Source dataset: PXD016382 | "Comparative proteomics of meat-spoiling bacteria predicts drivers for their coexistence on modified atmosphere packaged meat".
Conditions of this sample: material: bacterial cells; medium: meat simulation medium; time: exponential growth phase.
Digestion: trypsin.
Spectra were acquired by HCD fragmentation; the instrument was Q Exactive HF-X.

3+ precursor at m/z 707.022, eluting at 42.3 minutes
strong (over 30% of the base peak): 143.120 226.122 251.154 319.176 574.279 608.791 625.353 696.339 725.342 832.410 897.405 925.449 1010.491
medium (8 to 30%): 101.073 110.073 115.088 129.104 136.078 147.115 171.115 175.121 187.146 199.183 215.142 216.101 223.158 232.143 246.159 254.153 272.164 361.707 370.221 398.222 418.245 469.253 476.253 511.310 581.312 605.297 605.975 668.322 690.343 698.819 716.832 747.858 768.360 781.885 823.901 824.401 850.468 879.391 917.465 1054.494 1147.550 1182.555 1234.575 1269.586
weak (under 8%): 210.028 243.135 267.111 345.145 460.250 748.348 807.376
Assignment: HIFLNPQSQETQDYVSGR - firm, 99%
Chemical formula: C92H139N27O31
Explained intensity: 47%
Residues whose order the peaks leave open: H1-I2
Assigned peaks:
- imm. Q, 101.073
- imm. H, 110.073
- imm. Y, 136.078
- y1, 175.121
- int(QS), 216.101
- a2, 223.158
- int(PQ), 226.122
- y2, 232.143
- b2, 251.154
- y3, 319.176
- int(SQE), 345.145
- b6++, 361.707
- b3, 398.222
- y4, 418.245
- b8-H2O++, 460.250
- b8++, 469.253
- b4, 511.310
- y5, 581.312
- b5, 625.353
- y6, 696.339
- y13++, 747.858
- y7-NH3, 807.376
- y7, 824.401
- b7, 850.468
- y8, 925.449
- y9, 1054.494
- y10, 1182.555
- y11, 1269.586